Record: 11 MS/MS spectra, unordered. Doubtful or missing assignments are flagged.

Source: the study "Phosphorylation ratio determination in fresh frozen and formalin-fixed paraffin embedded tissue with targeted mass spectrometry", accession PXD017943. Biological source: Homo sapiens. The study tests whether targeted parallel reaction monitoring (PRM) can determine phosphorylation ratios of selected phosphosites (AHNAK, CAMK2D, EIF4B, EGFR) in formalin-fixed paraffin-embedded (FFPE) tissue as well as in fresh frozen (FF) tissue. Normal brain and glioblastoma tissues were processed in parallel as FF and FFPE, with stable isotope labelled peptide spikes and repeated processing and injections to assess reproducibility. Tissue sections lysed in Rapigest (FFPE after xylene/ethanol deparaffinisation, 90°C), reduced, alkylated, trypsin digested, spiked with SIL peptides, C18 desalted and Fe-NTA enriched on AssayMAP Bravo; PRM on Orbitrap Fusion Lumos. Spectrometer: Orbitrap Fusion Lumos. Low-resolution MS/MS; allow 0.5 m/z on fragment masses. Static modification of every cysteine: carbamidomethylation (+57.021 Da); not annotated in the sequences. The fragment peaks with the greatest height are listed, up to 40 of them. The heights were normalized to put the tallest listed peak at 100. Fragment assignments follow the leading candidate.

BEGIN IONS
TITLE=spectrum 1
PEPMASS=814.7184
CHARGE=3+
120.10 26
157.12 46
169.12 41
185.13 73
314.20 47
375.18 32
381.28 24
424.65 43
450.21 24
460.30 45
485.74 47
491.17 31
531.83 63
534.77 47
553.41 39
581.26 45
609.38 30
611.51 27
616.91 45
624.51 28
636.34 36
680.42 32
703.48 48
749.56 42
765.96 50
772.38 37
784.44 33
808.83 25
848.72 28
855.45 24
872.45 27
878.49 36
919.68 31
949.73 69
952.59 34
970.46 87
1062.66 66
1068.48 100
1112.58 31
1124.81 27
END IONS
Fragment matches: 491.17 (y4), 1068.48 (y9), 534.77 (y9++), 185.13 (b2 +LA), 314.20 (b3 +E), 609.38 (b6 +PVV), 680.42 (b7 +A), 878.49 (b9 +TP), 1062.66 (b11 +AL), 581.26 (b12++ +V), 616.91 (b13++ +A), 169.12 (y2-H2O), 772.38 (y7-H3PO4), 970.46 (y9-H3PO4), 157.12 (a2), 808.83 (prec-H2O+++)
Best hit: LAEPVVATPALVAAAPTS[+79.9663]PDHS[+79.9663]PA [fairly high, 95%]
Source protein: Voltage-dependent calcium channel beta subunit-associated regulatory protein (CBARP, Q8N350)
Species: Homo sapiens
Residues the ladder does not order: L1-A2, P4-V6, T8-P9, A10-L11, P16-D20, H21-A24

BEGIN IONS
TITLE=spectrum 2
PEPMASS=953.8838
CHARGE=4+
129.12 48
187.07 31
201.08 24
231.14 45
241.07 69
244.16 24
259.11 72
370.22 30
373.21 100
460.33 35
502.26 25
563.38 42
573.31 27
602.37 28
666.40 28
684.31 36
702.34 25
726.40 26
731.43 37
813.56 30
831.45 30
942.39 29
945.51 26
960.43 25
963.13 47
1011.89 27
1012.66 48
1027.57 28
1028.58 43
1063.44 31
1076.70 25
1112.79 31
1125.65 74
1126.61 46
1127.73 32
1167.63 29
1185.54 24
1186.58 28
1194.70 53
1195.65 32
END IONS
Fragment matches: 373.21 (y3 +PEK), 460.33 (y4 +S), 602.37 (y6 +AA), 731.43 (y7 +E), 1028.58 (y10 +PAE), 1125.65 (y11 +P), 563.38 (y11++), 1011.89 (y19++), 1076.70 (y20++ +E), 259.11 (b2 +EE), 573.31 (b5 +EGK), 702.34 (b6 +E), 831.45 (b7 +E), 960.43 (b8 +E), 129.12 (y1-H2O), 1194.70 (y12-H3PO4), 963.13 (y19-H3PO4++), 1027.57 (y20-H3PO4++), 1167.63 (y22-H2O++), 370.22 (b3-H2O), 942.39 (b8-H2O), 1185.54 (b11-H2O), 1186.58 (b11-NH3), 231.14 (a2), 1126.61 (y11 13C), 1195.65 (y12-H3PO4 13C)
Best hit: EEEGKEEEGGEEEEAEGGEEETKS[+79.9663]PPAEEAASPEK [fairly high, 90%]; or EEEGKEEEGGEEEEAEGGEEET[+79.9663]KSPPAEEAASPEK [very low, 10%]
Source protein: Neurofilament heavy polypeptide (NEFH, P12036)
Species: Homo sapiens
Residues the ladder does not order: E3-K5, G9-A15, G17-S24, P26-E28, P33-K35

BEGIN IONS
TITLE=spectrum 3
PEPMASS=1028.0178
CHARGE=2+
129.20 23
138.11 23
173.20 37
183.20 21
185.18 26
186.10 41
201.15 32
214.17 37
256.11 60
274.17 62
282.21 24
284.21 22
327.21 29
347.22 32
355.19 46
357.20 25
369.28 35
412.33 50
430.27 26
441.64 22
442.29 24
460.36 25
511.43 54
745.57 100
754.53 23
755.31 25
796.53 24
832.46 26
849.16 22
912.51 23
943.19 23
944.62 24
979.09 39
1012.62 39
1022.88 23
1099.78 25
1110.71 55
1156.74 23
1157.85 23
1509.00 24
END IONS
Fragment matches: no assignments
Best hit: unassigned

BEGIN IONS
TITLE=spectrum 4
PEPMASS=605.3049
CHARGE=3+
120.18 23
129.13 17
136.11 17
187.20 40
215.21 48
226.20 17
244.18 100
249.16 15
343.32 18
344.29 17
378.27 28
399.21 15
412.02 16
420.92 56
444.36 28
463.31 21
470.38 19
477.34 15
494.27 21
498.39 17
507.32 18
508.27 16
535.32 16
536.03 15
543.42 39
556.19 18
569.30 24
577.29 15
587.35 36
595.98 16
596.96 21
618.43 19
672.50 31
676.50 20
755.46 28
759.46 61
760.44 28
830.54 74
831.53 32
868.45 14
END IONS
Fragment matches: 244.18 (y2 +PK), 343.32 (y3 +V), 444.36 (y4 +T), 543.42 (y5 +V), 672.50 (y6 +E), 759.46 (y7 +S), 830.54 (y8 +A), 676.50 (y13++), 215.21 (b2 +IT), 463.31 (b4 +FT), 129.13 (y1-H2O), 226.20 (y2-H2O), 535.32 (y11-H3PO4++), 587.35 (b12-H3PO4++), 187.20 (a2), 120.18 (immonium F), 760.44 (y7 13C), 831.53 (y8 13C)
Best hit: ITFTPSS[+79.9663]GIASEVTVPK [medium, 75%]; or ITFTPS[+79.9663]SGIASEVTVPK [very low, 20%]
Source protein: Tenascin-R (TNR, Q92752)
Species: Homo sapiens

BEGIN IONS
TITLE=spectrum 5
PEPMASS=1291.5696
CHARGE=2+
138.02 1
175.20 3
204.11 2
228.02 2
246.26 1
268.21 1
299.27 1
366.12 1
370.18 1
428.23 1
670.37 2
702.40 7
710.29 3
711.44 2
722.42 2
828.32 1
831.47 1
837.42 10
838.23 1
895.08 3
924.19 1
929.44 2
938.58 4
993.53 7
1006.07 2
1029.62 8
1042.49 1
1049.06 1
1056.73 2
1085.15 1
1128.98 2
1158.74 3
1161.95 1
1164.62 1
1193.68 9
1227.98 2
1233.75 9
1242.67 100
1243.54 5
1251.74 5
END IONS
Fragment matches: 175.20 (y1 +R), 702.40 (y7), 1029.62 (y10 +PTE), 1158.74 (y11 +E), 837.42 (y15++), 895.08 (y16++ +D), 1242.67 (prec-H3PO4++)
Best hit: GAVAAEGAS[+79.9663]DTEREEPTESQGLAAR [fairly high, 90%]; or GAVAAEGASDT[+79.9663]EREEPTESQGLAAR [very low, 5%]
Source protein: PHD and RING finger domain-containing protein 1 (PHRF1, Q9P1Y6)
Species: Homo sapiens
Residues the ladder does not order: G1-S9, T11-E14, P16-E18, S19-A24

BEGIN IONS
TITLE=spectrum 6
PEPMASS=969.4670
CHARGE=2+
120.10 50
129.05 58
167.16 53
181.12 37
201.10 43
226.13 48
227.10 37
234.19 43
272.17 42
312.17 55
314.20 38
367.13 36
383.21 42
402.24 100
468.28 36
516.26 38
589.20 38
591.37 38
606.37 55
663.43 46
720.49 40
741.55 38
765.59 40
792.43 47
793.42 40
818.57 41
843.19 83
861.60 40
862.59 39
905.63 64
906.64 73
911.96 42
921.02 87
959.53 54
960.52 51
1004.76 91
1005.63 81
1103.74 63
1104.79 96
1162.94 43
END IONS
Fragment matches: 234.19 (y2 +SK), 402.24 (y4 +PA), 516.26 (y5 +N), 663.43 (y6 +F), 792.43 (y7 +E), 905.63 (y8 +L), 1004.76 (y9 +V), 1103.74 (y10 +V), 765.59 (y14++), 120.10 (immonium F)
Best hit: SS[+79.9663]PGPDTLVVLEFNPASK [medium, 70%]; or S[+79.9663]SPGPDTLVVLEFNPASK [very low, 15%]; or SSPGPDT[+79.9663]LVVLEFNPASK [very low, 10%]
Source protein: Katanin-interacting protein (KATNIP, O60303)
Species: Homo sapiens

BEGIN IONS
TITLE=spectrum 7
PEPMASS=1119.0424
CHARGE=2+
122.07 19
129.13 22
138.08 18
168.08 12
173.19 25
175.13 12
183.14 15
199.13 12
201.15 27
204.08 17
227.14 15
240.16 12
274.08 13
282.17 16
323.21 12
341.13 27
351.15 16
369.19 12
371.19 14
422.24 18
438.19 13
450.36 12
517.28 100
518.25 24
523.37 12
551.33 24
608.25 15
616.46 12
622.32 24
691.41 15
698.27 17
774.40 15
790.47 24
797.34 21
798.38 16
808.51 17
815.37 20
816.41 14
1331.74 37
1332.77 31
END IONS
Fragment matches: no assignments
Best hit: unknown

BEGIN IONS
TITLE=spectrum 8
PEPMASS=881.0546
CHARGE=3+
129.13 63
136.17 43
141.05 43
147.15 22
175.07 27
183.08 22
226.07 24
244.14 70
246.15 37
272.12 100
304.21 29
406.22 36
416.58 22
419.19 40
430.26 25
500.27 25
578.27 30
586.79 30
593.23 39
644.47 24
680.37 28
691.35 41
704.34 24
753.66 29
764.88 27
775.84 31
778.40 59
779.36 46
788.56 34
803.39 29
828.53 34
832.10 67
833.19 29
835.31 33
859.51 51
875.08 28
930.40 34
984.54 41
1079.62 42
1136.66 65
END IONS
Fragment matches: no assignments
Best hit: no confident match

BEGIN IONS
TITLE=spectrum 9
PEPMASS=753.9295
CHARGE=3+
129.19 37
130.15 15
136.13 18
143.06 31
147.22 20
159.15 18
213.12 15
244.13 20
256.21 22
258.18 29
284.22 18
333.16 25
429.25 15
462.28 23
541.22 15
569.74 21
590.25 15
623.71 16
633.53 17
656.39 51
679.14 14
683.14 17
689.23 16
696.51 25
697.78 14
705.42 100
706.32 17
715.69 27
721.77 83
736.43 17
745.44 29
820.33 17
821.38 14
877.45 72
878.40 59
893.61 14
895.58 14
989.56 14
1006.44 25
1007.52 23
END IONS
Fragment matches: 147.22 (y1 +K), 333.16 (y3 +GE), 462.28 (y4 +E), 590.25 (y5 +Q), 705.42 (y6 +D), 820.33 (y7 +D), 877.45 (y8 +G), 1006.44 (y9 +E), 159.15 (b2 +TG), 258.18 (b3 +V), 129.19 (y1-H2O), 706.32 (y6 13C)
Best hit: TGVTSTS[+79.9663]DS[+79.9663]EEEGDDQEGEK [very low, 15%]; or TGVTS[+79.9663]TS[+79.9663]DSEEEGDDQEGEK [very low, 15%]; or TGVTS[+79.9663]TSDS[+79.9663]EEEGDDQEGEK [very low, 10%]; or TGVTST[+79.9663]SDS[+79.9663]EEEGDDQEGEK [very low, 10%]

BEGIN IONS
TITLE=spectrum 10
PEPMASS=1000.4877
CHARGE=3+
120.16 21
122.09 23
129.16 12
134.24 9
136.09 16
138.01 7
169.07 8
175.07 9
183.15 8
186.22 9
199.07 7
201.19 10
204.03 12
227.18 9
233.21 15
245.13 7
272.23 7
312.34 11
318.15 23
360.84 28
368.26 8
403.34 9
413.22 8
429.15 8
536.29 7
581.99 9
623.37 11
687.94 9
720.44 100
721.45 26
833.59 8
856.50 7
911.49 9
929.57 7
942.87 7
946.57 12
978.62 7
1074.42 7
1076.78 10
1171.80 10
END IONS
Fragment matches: no assignments
Best hit: unassigned

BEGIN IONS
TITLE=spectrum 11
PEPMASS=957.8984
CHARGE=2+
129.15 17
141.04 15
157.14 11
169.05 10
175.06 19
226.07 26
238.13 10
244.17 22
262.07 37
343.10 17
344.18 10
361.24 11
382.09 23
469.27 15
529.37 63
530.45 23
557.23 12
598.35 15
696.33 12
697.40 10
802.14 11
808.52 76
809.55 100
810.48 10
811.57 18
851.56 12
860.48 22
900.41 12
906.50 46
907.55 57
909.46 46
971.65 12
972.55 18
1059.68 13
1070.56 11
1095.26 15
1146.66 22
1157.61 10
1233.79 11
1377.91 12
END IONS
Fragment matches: no assignments
Best hit: not identified